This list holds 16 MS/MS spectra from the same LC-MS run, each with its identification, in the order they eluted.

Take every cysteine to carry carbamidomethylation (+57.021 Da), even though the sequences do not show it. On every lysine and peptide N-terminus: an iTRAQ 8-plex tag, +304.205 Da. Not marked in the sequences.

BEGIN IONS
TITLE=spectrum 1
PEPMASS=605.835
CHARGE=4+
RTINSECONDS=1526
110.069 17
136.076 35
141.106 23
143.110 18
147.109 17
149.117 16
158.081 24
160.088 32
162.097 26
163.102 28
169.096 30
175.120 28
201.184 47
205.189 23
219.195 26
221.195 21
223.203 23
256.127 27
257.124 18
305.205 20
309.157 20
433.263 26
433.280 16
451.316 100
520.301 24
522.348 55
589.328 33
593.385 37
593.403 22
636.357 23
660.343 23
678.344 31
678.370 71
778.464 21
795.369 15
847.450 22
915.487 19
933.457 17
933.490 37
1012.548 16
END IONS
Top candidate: QSSAPASPAASAAGLAGQAAK, 90%
Modifications: only the fixed ones
Precursor neutral mass: 2419.311 Da
Annotated peaks: 256.127 int(SAP), 257.124 int(AGQ), 433.263 b(1), 451.316 y(1), 520.301 b(2), 522.348 y(2), 589.328 b(3)-H2O, 593.385 y(3), 678.370 b(4), 778.464 y(5), 915.487 b(7)-H2O, 933.490 b(7), 1012.548 b(8)-H2O

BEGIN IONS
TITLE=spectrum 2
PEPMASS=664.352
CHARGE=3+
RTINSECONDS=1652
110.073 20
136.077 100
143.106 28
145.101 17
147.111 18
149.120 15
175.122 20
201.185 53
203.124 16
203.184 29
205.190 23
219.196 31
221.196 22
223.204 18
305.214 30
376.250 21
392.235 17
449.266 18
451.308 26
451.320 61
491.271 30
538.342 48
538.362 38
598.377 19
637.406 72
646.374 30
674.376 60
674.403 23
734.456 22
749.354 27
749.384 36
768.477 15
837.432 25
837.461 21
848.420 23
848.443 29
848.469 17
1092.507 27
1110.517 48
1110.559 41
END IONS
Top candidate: SGPGAYESGIMVSK, 90%
Modifications: only the fixed ones
Precursor neutral mass: 1990.034 Da
Annotated peaks: 136.077 immonium Y, 392.235 b(1), 449.266 b(2), 451.320 y(1), 538.342 y(2), 637.406 y(3), 646.374 a(5), 674.376 b(5), 837.432 b(6), 1092.507 b(9)-H2O, 1110.517 b(9)

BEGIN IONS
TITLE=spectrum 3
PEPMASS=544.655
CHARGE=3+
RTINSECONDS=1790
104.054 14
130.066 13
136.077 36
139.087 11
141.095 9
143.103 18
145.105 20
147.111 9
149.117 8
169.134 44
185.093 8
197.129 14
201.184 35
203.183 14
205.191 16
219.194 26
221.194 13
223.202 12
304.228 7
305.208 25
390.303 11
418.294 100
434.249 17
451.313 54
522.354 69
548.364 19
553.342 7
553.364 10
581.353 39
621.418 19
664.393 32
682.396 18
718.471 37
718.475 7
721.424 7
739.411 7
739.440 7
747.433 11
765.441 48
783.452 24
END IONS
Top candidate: LYTTMPVAK, 99%
Modifications: only the fixed ones
Precursor neutral mass: 1630.943 Da
Annotated peaks: 104.054 immonium M, 136.077 immonium Y, 305.208 tag ion, 390.303 a(1), 418.294 b(1), 451.313 y(1), 522.354 y(2), 553.364 a(2), 581.353 b(2), 621.418 y(3), 664.393 b(3)-H2O, 682.396 b(3), 718.475 y(4), 765.441 b(4)-H2O, 783.452 b(4)

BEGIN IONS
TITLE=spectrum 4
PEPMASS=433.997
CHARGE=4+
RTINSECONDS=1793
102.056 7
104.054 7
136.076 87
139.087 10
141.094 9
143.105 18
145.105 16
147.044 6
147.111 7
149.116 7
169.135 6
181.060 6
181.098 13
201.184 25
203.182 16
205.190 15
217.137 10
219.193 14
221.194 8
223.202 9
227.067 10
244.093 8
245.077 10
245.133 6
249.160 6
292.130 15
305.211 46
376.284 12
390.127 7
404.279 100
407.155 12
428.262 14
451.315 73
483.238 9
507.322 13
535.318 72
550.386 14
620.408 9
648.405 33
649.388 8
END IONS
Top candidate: VMIYQDEVK, 99%
Modifications: only the fixed ones
Precursor neutral mass: 1731.959 Da
Annotated peaks: 102.056 immonium E, 104.054 immonium M, 136.076 immonium Y, 227.067 int(DE-H2O), 244.093 int(QD), 245.077 int(DE), 292.130 int(YQ), 305.211 tag ion, 376.284 a(1), 404.279 b(1), 407.155 int(YQD), 451.315 y(1), 507.322 a(2), 535.318 b(2), 550.386 y(2), 620.408 a(3), 648.405 b(3)

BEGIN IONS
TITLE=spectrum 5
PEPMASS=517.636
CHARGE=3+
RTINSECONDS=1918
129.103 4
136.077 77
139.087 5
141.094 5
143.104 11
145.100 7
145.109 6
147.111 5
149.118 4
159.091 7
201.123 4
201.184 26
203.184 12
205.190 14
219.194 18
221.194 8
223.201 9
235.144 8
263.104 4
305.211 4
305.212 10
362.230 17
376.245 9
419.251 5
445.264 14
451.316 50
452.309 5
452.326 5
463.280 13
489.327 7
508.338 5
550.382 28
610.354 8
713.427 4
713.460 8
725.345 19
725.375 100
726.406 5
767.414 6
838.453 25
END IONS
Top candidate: GTFDIYVK, 99%
Modifications: only the fixed ones
Precursor neutral mass: 1549.886 Da
Annotated peaks: 136.077 immonium Y, 263.104 int(FD), 305.211 tag ion, 362.230 b(1), 445.264 b(2)-H2O, 451.316 y(1), 463.280 b(2), 550.382 y(2), 610.354 b(3), 713.460 y(3), 725.375 b(4), 838.453 b(5)

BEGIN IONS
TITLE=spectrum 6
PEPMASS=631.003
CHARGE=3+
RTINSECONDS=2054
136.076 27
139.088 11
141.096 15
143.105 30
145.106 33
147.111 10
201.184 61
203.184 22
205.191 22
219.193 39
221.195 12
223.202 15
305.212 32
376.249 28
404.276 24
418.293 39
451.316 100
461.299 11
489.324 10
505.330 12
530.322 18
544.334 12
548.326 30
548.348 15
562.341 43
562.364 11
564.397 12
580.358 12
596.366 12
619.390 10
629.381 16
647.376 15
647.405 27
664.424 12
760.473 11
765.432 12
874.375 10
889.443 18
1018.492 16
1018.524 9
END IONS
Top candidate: LGSPDDEFFQK, 99%
Modifications: only the fixed ones
Precursor neutral mass: 1889.987 Da
Annotated peaks: 305.212 tag ion, 418.293 b(1), 451.316 y(1), 544.334 b(3)-H2O, 562.341 b(3), 889.443 b(6), 1018.492 b(7)

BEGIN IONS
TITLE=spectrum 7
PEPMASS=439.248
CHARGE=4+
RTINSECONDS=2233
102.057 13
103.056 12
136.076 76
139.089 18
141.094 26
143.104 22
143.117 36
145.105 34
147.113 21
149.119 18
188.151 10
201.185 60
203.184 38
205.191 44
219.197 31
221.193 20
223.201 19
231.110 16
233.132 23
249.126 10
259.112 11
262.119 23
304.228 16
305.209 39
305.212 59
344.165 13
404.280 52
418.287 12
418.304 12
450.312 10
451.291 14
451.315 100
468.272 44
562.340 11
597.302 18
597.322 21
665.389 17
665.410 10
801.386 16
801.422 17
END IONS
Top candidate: YEFGIFNQK, 95%
Modifications: only the fixed ones
Precursor neutral mass: 1752.963 Da
Annotated peaks: 102.057 immonium E, 136.076 immonium Y, 305.212 tag ion, 451.315 y(1), 468.272 b(1), 562.340 y(2)-NH3, 597.322 b(2), 801.422 b(4)

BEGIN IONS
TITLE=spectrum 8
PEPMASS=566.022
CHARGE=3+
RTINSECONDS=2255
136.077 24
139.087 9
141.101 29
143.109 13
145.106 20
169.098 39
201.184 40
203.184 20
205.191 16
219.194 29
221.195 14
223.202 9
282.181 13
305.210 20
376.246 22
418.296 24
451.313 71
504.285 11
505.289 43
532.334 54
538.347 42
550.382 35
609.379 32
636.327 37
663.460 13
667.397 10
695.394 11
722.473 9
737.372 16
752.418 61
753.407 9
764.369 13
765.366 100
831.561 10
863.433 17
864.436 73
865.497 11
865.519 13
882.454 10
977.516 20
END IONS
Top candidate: LNYGIPAIVK, 99%
Modifications: only the fixed ones
Precursor neutral mass: 1695.044 Da
Annotated peaks: 136.077 immonium Y, 282.181 int(IPA), 305.210 tag ion, 418.296 b(1), 451.313 y(1), 532.334 b(2), 550.382 y(2), 663.460 y(3), 667.397 a(3), 695.394 b(3), 752.418 b(4), 831.561 y(5), 865.519 b(5)
Probably mixed in: AEMEVLLASK, charge 3, m/z 567.00; its peaks: 505.289 b(2), 538.347 y(2), 609.379 y(3), 636.327 b(3), 765.366 b(4), 864.436 b(5), 977.516 b(6)

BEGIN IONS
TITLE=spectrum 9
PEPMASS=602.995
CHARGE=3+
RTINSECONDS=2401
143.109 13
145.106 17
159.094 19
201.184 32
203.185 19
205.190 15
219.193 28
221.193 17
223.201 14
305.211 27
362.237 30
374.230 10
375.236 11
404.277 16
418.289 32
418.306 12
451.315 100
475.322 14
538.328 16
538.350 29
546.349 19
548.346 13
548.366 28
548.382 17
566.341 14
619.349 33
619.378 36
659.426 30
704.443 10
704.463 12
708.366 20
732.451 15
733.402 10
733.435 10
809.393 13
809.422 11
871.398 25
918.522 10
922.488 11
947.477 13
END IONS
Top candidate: VAEEMTFFPK, 98%
Modifications: only the fixed ones
Precursor neutral mass: 1805.963 Da
Annotated peaks: 305.211 tag ion, 404.277 b(1), 451.315 y(1), 475.322 b(2), 548.366 y(2), 733.402 b(4), 947.477 b(6)-H2O

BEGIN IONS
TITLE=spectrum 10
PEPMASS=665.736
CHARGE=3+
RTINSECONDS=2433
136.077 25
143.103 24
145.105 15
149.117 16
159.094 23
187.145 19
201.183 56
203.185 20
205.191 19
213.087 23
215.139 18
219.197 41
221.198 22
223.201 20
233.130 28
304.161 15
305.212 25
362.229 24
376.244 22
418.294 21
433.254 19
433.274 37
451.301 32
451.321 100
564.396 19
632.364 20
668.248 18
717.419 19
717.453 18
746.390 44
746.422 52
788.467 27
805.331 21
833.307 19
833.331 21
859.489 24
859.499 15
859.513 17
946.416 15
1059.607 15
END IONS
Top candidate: QAQNIVTLATSIK, 99%
Modifications: only the fixed ones
Precursor neutral mass: 1994.186 Da
Annotated peaks: 305.212 tag ion, 433.274 b(1), 451.321 y(1), 564.396 y(2), 632.364 b(3), 746.422 b(4), 859.489 b(5), 1059.607 b(7)

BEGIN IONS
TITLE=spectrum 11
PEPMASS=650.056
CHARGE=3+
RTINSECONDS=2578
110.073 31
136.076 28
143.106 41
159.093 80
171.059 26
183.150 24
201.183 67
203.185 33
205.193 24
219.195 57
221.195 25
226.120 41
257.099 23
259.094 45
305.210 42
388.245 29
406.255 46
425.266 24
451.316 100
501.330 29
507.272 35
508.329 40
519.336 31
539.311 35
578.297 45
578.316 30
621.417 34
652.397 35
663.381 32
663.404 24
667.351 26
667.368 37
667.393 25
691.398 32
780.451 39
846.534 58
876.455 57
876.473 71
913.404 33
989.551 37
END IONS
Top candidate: SDALGQILPQLGK, 99%
Modifications: only the fixed ones
Precursor neutral mass: 1947.146 Da
Annotated peaks: 305.210 tag ion, 451.316 y(1), 507.272 b(2), 578.316 b(3), 621.417 y(3), 691.398 b(4), 846.534 y(5), 876.473 b(6), 989.551 b(7)

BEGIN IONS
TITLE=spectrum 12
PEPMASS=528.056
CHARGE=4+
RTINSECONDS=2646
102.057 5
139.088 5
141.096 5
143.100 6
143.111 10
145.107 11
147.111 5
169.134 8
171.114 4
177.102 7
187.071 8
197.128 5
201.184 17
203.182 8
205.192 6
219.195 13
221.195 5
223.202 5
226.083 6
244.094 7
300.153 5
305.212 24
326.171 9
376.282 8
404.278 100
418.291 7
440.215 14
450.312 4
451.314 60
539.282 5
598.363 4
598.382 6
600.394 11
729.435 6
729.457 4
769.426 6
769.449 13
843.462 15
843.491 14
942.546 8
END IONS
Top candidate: VPVENVLGEVGGGFK, 99%
Modifications: only the fixed ones
Precursor neutral mass: 2108.195 Da
Annotated peaks: 187.071 int(GE), 197.128 int(PV), 300.153 int(LGE), 305.212 tag ion, 326.171 int(PVE), 376.282 a(1), 404.278 b(1), 451.314 y(1), 598.382 y(2), 600.394 b(3), 729.435 b(4), 769.449 y(5), 843.491 b(5), 942.546 b(6)

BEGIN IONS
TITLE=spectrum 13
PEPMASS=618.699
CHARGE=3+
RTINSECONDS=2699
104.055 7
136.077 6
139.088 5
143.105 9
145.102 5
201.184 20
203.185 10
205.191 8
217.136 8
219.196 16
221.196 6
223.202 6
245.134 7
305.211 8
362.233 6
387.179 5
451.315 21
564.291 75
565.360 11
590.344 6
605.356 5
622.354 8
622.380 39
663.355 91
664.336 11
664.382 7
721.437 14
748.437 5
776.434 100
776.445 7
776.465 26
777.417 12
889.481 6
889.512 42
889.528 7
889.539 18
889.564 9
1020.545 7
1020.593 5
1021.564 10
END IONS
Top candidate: GSDVIIMLVGNK, 99%
Modifications: only the fixed ones
Precursor neutral mass: 1853.075 Da
Annotated peaks: 104.055 immonium M, 305.211 tag ion, 362.233 b(1), 451.315 y(1), 564.291 b(3), 565.360 y(2), 605.356 y(3)-NH3, 622.380 y(3), 663.355 b(4), 776.445 b(5), 889.528 b(6)

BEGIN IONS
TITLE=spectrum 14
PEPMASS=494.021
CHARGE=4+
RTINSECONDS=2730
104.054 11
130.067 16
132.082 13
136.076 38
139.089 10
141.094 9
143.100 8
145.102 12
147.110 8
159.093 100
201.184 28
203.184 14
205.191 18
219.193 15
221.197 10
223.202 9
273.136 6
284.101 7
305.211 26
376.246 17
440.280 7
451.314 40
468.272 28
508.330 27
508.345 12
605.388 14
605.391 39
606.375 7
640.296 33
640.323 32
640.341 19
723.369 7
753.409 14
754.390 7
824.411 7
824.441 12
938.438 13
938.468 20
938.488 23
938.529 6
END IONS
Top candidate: YGDLANWMIPGK, 99%
Modifications: only the fixed ones
Precursor neutral mass: 1972.055 Da
Annotated peaks: 104.054 immonium M, 136.076 immonium Y, 159.093 immonium W, 305.211 tag ion, 440.280 a(1), 451.314 y(1), 468.272 b(1), 508.345 y(2), 605.391 y(3), 640.323 b(3), 753.409 b(4), 824.441 b(5), 938.488 b(6)

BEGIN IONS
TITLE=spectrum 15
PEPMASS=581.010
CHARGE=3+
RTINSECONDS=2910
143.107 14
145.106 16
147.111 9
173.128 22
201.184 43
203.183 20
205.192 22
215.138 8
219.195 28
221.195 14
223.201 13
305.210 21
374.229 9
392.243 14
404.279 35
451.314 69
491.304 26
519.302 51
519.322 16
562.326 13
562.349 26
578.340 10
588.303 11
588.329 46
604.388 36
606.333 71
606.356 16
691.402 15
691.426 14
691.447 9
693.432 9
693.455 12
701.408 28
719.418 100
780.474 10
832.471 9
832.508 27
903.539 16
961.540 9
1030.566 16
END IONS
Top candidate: VDSLLESLEK, 99%
Modifications: only the fixed ones
Precursor neutral mass: 1740.008 Da
Annotated peaks: 305.210 tag ion, 404.279 b(1), 451.314 y(1), 491.304 a(2), 519.302 b(2), 562.349 y(2)-H2O, 578.340 a(3), 588.329 b(3)-H2O, 606.333 b(3), 691.426 a(4), 693.432 y(3), 701.408 b(4)-H2O, 719.418 b(4), 780.474 y(4), 832.508 b(5), 961.540 b(6), 1030.566 b(7)-H2O

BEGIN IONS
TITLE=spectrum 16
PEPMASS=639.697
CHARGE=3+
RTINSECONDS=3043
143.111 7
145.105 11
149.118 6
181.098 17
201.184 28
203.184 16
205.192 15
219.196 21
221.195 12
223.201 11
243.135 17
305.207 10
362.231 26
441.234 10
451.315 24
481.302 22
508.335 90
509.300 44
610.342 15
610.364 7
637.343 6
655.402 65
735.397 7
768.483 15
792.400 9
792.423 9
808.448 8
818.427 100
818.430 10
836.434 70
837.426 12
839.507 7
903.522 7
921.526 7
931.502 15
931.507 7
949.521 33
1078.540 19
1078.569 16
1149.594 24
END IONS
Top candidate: GFEPTLEALFGK, 99%
Modifications: only the fixed ones
Precursor neutral mass: 1916.069 Da
Annotated peaks: 305.207 tag ion, 362.231 b(1), 441.234 int(EPTL), 451.315 y(1), 481.302 a(2), 508.335 y(2), 509.300 b(2), 610.342 a(3), 655.402 y(3), 735.397 b(4), 768.483 y(4), 808.448 a(5), 818.430 b(5)-H2O, 836.434 b(5), 839.507 y(5), 921.526 a(6), 931.507 b(6)-H2O, 949.521 b(6), 1078.569 b(7), 1149.594 b(8)

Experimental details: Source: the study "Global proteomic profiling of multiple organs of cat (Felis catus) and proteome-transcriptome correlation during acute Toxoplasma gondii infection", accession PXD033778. The sample was taken from Felis catus. Experimental condition: time: 7 days post-infection. The proteins had been digested by trypsin. These spectra were measured on TripleTOF 5600.